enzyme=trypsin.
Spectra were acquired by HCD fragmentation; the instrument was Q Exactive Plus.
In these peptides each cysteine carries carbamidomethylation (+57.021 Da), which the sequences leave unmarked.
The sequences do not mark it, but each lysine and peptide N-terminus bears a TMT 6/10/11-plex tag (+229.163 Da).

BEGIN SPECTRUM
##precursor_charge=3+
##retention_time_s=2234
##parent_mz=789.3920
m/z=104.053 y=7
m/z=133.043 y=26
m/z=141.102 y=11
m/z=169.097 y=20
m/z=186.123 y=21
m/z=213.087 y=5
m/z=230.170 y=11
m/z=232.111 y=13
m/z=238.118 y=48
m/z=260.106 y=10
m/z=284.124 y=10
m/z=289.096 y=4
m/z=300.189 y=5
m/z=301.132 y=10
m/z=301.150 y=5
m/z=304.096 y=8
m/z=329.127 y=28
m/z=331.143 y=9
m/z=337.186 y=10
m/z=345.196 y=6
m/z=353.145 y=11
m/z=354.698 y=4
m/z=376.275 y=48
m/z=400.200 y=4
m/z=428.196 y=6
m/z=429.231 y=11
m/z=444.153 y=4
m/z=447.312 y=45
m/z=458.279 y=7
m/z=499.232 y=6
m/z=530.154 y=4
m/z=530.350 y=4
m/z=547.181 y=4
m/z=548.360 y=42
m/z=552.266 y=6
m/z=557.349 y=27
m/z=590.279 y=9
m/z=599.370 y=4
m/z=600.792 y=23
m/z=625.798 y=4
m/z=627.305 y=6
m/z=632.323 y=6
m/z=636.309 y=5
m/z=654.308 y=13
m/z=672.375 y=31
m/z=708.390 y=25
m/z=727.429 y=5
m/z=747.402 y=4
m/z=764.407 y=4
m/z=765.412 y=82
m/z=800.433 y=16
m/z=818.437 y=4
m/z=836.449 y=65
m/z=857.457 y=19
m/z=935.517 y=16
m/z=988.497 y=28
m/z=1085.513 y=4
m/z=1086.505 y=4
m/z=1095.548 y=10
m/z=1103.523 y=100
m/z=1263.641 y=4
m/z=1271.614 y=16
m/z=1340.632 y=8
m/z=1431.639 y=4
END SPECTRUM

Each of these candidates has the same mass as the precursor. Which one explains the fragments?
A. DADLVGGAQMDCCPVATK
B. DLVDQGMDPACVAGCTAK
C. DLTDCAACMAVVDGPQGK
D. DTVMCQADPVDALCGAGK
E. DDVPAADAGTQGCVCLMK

Which one? B, DLVDQGMDPACVAGCTAK. How many b and y ions does each candidate match? 6 for A, 21 for B, 3 for C, 2 for D and 2 for E.

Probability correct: 99%
Fragment matches: 1103.523 b8; 765.412 y5; 836.449 y6; 376.275 y1; 447.312 y2; 548.360 y3; 672.375 b4; 329.127 internal PAC; 988.497 b7; 557.349 b3; 133.043 imm(C(cam)); 708.390 y4; 169.097 internal PA; 857.457 b6; 800.433 b5; 935.517 y7; 1271.614 b10; 232.111 internal CV-CO; 230.170 whole tag; 141.102 internal PA-CO; 1095.548 y8; 260.106 internal CV; 284.124 internal DPA; 331.143 internal ACV; 304.096 internal GMD; 458.279 b2; 104.053 imm(M); 499.232 internal PACVA; 632.323 y10²⁺; 345.196 b1; 428.196 internal PACV; 213.087 internal DP; 1086.505 b8-NH3; 747.402 y5-H2O; 354.698 y4²⁺; 444.153 internal DPAC; 289.096 internal AGC; 818.437 y6-H2O; 530.350 y3-H2O; 1263.641 y10; 1431.639 b11; 1085.513 b8-H2O